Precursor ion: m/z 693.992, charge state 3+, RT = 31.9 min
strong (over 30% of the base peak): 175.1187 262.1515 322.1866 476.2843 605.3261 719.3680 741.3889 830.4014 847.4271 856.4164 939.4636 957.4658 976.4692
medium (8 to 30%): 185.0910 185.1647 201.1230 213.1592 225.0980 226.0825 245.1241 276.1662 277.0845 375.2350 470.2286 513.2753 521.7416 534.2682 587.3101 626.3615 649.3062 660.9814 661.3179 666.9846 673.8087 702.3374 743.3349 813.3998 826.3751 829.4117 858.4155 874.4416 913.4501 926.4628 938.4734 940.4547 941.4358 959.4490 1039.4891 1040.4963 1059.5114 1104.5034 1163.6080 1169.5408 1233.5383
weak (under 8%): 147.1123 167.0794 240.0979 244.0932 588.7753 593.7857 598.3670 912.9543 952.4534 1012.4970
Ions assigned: {"y(1) +R": 175.1187, "y(2) +S": 262.1515, "y(3) +L": 375.2350, "y(4) +T": 476.2843, "y(5) +E": 605.3261, "y(6) +N": 719.3680, "y(7) +Q": 847.4271, "y(8) +E": 976.4692, "b(4)": 513.2753, "b(5) +L": 626.3615, "b(6) +D": 741.3889, "b(7) +D": 856.4164, "b(8) +T": 957.4658, "b(9) +M[Oxidation]": 1104.5034, "b(10) +E": 1233.5383, "y(2)-NH3": 245.1241, "y(5)-H2O": 587.3101, "y(6)-NH3": 702.3374, "y(7)-H2O": 829.4117, "y(7)-NH3": 830.4014, "y(8)-NH3": 959.4490, "y(9)-CH4SO": 1059.5114, "b(8)-H2O++": 470.2286, "b(9)-CH4SO": 1040.4963, "b(10)-CH4SO": 1169.5408, "a(5)": 598.3670, "internal-LS": 201.1230, "internal-NE-H2O": 226.0825, "internal-NE": 244.0932, "internal-M[Oxidation]E": 277.0845}
Candidates: {"IQRDLDDTM[Oxidation]EQNETLSR": "99%"}
Modified residues: oxidation on M9; Monoisotopic mass: 2078.9539 Da; Share of listed intensity explained: 63%; Bond coverage: 13 of 16; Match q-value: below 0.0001; Residues the ladder does not order: I1-D4

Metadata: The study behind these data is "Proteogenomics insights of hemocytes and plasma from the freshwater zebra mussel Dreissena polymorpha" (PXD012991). Origin (species): Dreissena polymorpha. Protein cleavage by trypsin. Acquired on Q Exactive.